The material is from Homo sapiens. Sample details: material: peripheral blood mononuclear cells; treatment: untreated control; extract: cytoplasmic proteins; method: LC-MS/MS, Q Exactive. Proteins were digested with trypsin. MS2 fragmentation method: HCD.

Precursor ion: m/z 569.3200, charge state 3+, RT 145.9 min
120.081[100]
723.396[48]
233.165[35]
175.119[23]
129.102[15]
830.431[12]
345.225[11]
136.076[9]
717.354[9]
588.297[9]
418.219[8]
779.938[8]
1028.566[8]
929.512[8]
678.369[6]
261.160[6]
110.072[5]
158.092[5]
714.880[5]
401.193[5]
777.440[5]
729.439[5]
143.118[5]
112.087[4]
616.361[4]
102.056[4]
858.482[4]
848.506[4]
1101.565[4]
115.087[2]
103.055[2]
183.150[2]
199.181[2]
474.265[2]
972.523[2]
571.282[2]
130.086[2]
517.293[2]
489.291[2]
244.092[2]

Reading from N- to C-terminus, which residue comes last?
Arginine, i.e. R.

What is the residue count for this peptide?
14 residues.

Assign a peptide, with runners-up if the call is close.
FIFNRVVLENEAVR, 99%

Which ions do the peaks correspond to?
{"Imm-F": 120.081, "y12^2": 723.396, "a2": 233.165, "y1": 175.119, "y7": 830.431, "y3": 345.225, "y6": 717.354, "int. FNR": 418.219, "y13^2": 779.938, "y9": 1028.566, "y8": 929.512, "b5": 678.369, "b2": 261.160, "y1-NH3": 158.092, "y12-NH3^2": 714.880, "b6": 777.440, "Imm-R-NH3": 112.087, "Imm-E": 102.056, "y4": 474.265, "y5-NH3": 571.282, "int. EN": 244.092}

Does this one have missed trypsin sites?
1 skipped, after R5.

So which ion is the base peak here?
The ion Imm-F accounts for m/z 120.081: the immonium ion of phenylalanine.

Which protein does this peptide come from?
Coatomer subunit gamma-2 (COPG2, Q9UBF2), residues 475 to 488.